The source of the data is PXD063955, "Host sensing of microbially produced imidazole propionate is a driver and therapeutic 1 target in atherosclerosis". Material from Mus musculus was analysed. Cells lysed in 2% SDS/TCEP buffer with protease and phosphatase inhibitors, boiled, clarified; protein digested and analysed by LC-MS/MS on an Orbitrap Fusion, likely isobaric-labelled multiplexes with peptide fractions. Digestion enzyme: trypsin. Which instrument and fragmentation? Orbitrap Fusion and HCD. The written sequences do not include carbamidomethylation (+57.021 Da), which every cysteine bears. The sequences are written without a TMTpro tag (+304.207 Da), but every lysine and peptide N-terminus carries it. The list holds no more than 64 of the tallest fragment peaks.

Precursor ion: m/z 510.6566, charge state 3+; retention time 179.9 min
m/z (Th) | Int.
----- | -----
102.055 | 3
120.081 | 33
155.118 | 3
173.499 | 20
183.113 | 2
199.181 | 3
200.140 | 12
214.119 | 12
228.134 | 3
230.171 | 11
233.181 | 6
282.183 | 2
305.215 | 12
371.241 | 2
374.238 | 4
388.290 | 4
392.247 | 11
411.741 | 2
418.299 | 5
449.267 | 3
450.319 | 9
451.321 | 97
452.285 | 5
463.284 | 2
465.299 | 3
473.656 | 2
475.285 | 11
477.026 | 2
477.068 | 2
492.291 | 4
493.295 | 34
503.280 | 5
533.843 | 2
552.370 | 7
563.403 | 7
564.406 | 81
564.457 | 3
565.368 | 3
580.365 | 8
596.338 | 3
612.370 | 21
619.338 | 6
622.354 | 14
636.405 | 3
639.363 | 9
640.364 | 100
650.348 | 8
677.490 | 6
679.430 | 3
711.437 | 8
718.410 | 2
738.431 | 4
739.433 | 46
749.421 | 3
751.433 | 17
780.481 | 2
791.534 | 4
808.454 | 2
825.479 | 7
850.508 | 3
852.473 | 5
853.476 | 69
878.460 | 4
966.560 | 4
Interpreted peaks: y1 at 451.321, y2 at 564.406, y3 at 677.490, y4 at 791.534, b1 at 392.247, b2 at 493.295, b3 at 640.364, b4 at 739.433, b5 at 853.476, b6 at 966.560, b2-H2O at 475.285, b3-H2O at 622.354, a2 at 465.299, a3 at 612.370, a4 at 711.437, a5 at 825.479, int NI-CO at 200.140, int VN at 214.119, int NI at 228.134, imm F at 120.081, tag ion at 305.215
Candidate: STFVNILK
How sure: confident
PTMs: only the fixed ones
Precursor error: +0.4 ppm
Protein: Deoxycytidine kinase (Dck, P43346)
Neutral mass: 1528.948 Da